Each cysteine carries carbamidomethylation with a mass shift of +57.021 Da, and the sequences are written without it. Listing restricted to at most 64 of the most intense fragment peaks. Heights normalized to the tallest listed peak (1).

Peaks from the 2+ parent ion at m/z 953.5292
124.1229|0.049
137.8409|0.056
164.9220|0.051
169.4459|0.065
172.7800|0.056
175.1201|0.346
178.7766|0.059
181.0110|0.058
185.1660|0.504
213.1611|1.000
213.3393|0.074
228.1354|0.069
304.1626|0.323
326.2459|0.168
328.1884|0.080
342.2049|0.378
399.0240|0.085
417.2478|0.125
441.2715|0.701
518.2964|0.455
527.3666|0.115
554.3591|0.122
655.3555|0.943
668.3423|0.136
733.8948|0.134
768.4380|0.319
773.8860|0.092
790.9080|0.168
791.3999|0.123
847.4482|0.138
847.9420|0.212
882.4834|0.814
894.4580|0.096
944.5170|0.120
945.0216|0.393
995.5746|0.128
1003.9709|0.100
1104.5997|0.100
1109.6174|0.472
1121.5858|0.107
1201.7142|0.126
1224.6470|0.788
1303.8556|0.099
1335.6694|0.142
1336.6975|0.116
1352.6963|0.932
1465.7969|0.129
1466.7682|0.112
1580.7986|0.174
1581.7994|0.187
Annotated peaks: b2 (213.1611) | y5 (655.3555) | y11 (1352.6963) | y7 (882.4834) | y10 (1224.6470) | b4 (441.2715) | a2 (185.1660) | y9 (1109.6174) | y4 (518.2964) | precursor-NH3^2+ (945.0216) | internal LLD (342.2049) | y1 (175.1201) | y2 (304.1626) | y6 (768.4380) | y13 M+1 (1581.7994) | y13 (1580.7986) | b3 (326.2459) | y13^2+ (790.9080) | y11-NH3 (1335.6694) | y14^2+ (847.4482) | y11-NH3^2+ (668.3423) | y12 (1465.7969) | y8 (995.5746) | y3 (417.2478) | b5 (554.3591) | precursor-H2O^2+ (944.5170) | b10-NH3 (1121.5858) | b8-NH3 (894.4580) | internal NI (228.1354)
Best hit: VLLDIQDNINIHTIER
Confidence: 0.99
Modifications: none
Elemental formula: C83H140N24O27
Calculated monoisotopic mass: 1905.0320 Da
Explained intensity: 84%
Cleavages seen: 14 of 15
Measured neutral mass: 1905.044 Da
Order not fixed by the main ion series: V1-L2

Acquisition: Organism of origin: Homo sapiens. Proteins were cut into peptides with trypsin. Fragmentation technique: HCD.